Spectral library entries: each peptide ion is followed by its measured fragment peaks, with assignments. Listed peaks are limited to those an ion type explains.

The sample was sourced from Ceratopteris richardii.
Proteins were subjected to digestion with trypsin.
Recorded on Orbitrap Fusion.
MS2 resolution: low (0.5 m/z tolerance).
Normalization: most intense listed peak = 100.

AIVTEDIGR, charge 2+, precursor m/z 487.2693
(157.2, 11) = a2 or y1-H2O
(185.1, 29) = b2
(284.2, 24) = b3
(345.1, 9) = y3
(395.2, 41) = y7^2
(451.9, 6) = y8^2
(460.2, 21) = y4
(478.1, 55) = prec-H2O^2
(514.2, 6) = b5
(589.3, 28) = y5
(590.3, 5) = y5 iso1
(672.3, 7) = y6-H2O
(690.3, 72) = y6
(691.2, 30) = y6 iso1
(789.4, 100) = y7
(790.4, 37) = y7 iso1
Reliability: high

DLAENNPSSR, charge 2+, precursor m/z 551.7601
(229.1, 21) = b2
(446.3, 38) = y4
(525.1, 21) = b5-H2O
(542.8, 100) = prec-H2O^2
(674.3, 44) = y6
(675.4, 13) = y6 iso1
(803.3, 48) = y7
(841.2, 13) = b8
(874.5, 38) = y8
(875.6, 15) = y8 iso1
Reliability: high